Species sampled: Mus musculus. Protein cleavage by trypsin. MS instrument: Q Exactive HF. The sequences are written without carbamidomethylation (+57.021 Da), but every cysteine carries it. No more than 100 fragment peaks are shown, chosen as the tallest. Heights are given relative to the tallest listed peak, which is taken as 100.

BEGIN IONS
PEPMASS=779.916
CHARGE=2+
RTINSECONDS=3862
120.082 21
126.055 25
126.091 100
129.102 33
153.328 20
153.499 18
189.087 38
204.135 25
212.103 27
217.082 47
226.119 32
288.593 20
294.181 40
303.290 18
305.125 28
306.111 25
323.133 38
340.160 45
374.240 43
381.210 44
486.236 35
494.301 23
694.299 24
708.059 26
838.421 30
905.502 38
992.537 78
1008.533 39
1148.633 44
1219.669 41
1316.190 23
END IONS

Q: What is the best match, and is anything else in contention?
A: NPQAGVSPFSSLK[Acetyl]GK (confident)

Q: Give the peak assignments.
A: 120.082 (immonium F) | 126.091 (immonium K(ac)-NH3) | 129.102 (y(1)-H2O) | 204.135 (y(2)) | 212.103 (b(2)) | 323.133 (b(3)-NH3) | 340.160 (b(3)) | 374.240 (y(3)) | 905.502 (y(8)) | 992.537 (y(9)) | 1148.633 (y(11)) | 1219.669 (y(12))

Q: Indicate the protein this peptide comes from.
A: B-cell CLL/lymphoma 9-like protein (Bcl9l, Q67FY2), residues 96 to 110.

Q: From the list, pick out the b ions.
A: b2 and b3.

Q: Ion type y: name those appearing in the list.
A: y2, y3, y8, y9, y11 and y12.